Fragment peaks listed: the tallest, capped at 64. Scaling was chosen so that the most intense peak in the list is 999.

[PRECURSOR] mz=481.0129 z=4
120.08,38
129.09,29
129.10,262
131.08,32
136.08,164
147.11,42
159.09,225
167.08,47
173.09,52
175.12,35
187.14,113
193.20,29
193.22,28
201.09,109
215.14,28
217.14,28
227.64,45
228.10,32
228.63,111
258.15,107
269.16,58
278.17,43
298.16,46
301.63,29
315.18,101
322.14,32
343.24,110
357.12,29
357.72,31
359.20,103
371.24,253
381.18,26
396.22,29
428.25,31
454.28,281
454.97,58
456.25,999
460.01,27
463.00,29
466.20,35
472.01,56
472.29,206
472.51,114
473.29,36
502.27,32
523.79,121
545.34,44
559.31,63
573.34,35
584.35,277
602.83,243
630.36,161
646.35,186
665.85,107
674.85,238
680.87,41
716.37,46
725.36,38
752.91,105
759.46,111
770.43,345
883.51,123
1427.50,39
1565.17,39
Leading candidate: RTLTTGSSAYLWKPPSR, 0.99
Modified residues: none | Formula: C86H137N25O25 | Matched intensity: 71% | Protein match: FYVE and coiled-coil domain-containing protein 1 (FYCO1, Q9BQS8) | Location: 181-197 | Taxon: Homo sapiens | Measured neutral mass: 1920.022 Da | Residues whose order the peaks leave open: R1-T2, P15-S16
Ions assigned:
136.08,immonium Y
159.09,immonium W
175.12,y1
187.14,internal TL-CO
215.14,internal TL
227.64,b4-H2O++
228.63,y4++
258.15,b2
278.17,b5-H2O++
315.18,internal WK
322.14,internal SAY
343.24,a3
359.20,y3
371.24,b3
454.28,b4-H2O
456.25,y4
472.29,b4
523.79,y8++
545.34,a5
559.31,y9++
573.34,b5
584.35,y5
602.83,y10++
630.36,b6
665.85,y12-H2O++
674.85,y12++
716.37,y13-H2O++
770.43,y6
883.51,y7

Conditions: The origin of the sample is Homo sapiens. Digested with trypsin. Fragmentation type: HCD.